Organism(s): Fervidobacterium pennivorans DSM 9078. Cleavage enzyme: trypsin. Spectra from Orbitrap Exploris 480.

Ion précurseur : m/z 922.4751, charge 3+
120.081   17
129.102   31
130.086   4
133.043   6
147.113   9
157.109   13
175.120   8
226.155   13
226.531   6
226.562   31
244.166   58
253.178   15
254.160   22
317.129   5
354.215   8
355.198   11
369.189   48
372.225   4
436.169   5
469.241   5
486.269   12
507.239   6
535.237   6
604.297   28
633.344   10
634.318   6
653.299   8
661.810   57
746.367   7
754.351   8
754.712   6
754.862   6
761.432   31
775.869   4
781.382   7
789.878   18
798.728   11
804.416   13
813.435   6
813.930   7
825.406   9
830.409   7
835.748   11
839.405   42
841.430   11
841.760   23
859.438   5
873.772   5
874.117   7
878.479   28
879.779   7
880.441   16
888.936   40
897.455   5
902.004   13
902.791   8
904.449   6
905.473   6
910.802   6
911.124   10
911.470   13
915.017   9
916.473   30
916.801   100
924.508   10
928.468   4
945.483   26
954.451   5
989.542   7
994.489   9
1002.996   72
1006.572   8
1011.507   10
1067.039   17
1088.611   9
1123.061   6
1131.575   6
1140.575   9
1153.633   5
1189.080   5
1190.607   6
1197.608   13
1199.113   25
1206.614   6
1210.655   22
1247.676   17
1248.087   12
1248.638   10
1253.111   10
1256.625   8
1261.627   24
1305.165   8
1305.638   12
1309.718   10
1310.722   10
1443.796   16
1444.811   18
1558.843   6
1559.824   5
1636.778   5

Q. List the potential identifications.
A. RPDGSYIRFDDNAAVVLDKFNQPK
Assignment confidence: very high, 99%

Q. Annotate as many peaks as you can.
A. 916.801 [precursor-NH3 3+]; 1002.996 [b18 2+]; 244.166 [y2]; 661.810 [b11 2+]; 369.189 [b3]; 839.405 [b15 2+]; 888.936 [b16 2+]; 129.102 [y1-H2O]; 761.432 [y6]; 916.473 [precursor-H2O 3+]; 604.297 [b10 2+]; 945.483 [b8]; 1199.113 [y21 2+]; 1261.627 [b22 2+]; 254.160 [b2]; 789.878 [b14 2+]; 1444.811 [y13 iso1]; 120.081 [imm. F]; 1067.039 [b19 2+]; 1443.796 [y13]; 1197.608 [b21 2+]; 226.155 [y2-H2O]; 486.269 [y4]; 355.198 [y3-NH3]; 633.344 [y5]; 1253.111 [b22-NH3 2+]; 1088.611 [y9]; 994.489 [b18-NH3 2+]; 1140.575 [b20 2+]; 147.113 [y1]; 1305.165 [y23 2+]; 354.215 [y3-H2O]; 653.299 [b11-NH3 2+]; 1256.625 [y22 2+]; 754.351 [b13 2+]; 989.542 [y8]; 1131.575 [b20-H2O 2+]; 1190.607 [y21-NH3 2+]; 469.241 [y4-NH3]; 859.438 [y7-NH3]; 1189.080 [b21-NH3 2+]; 372.225 [y3]; 928.468 [b8-NH3]; 130.086 [y1-NH3]

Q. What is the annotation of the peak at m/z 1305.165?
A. Peak at m/z 1305.165, assigned y23 2+: the last 23 residues (PDGSYIRFDDNAAVVLDKFNQPK), charge 2+.

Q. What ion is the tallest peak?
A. m/z 916.801 represents precursor-NH3 3+, namely the whole peptide after loss of ammonia.